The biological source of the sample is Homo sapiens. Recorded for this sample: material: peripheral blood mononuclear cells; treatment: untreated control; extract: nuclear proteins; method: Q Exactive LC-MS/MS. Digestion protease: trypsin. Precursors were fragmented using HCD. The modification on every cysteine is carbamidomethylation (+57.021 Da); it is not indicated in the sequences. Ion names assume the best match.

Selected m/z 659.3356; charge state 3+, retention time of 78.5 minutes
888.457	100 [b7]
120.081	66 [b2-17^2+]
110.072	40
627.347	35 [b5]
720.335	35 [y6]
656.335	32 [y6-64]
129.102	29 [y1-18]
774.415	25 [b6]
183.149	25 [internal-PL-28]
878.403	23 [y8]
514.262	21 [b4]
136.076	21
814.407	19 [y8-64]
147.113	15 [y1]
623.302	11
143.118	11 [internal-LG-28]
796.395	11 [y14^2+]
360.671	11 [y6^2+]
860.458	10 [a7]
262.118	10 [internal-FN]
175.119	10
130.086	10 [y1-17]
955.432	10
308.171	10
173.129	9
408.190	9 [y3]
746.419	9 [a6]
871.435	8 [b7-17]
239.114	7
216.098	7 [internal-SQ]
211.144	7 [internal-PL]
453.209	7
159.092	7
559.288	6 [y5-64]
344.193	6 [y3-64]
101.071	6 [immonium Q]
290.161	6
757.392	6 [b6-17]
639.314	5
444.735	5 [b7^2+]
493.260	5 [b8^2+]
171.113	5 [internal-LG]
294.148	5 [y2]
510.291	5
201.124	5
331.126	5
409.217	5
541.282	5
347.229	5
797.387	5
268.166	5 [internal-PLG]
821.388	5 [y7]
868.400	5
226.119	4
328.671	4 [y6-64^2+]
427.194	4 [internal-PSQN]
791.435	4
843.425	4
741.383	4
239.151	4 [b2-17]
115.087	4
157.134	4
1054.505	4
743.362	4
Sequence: VREEIFNPLGTPSQNM[+15.9949]K (confidence 0.99)
Molecular formula: C85H138N24O28S | Precursor mass error: +0.8 ppm | Explained intensity: 74% | Protein match: Interferon-induced GTP-binding protein Mx2 (MX2, P20592) | Neutral mass: 1974.985 Da